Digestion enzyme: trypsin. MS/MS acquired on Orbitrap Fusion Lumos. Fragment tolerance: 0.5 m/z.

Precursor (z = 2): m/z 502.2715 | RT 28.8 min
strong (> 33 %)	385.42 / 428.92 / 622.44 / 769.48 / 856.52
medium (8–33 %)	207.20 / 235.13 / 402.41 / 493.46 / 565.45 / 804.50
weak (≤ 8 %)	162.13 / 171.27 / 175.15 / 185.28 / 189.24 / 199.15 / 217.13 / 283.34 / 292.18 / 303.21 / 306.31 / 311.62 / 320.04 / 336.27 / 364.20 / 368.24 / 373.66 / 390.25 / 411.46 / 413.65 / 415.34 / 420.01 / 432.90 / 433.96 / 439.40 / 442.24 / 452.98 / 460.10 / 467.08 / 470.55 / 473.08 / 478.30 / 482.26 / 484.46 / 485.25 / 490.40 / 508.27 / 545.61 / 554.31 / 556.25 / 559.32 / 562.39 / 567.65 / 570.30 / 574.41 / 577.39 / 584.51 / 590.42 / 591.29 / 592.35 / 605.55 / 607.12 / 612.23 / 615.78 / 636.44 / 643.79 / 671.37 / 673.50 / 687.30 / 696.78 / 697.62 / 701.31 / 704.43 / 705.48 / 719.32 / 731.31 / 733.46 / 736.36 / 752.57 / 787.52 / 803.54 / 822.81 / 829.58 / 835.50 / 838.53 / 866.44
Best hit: FSFGYVKR
Assignment confidence: near certain
Modified residues: none; Chemical formula: C49H70N12O11; Precursor mass error: -0.3 ppm; Matched intensity: 75%; Measured neutral mass: 1002.528 Da
Fragment ions:
- 175.15: y1
- 207.20: a2
- 217.13: b2-H2O
- 235.13: b2
- 283.34: y4 2+
- 303.21: y2
- 364.20: b3-H2O
- 385.42: y6 2+
- 402.41: y3
- 428.92: y7 2+
- 493.46: prec-H2O 2+
- 565.45: y4
- 622.44: y5
- 769.48: y6
- 838.53: y7-H2O
- 856.52: y7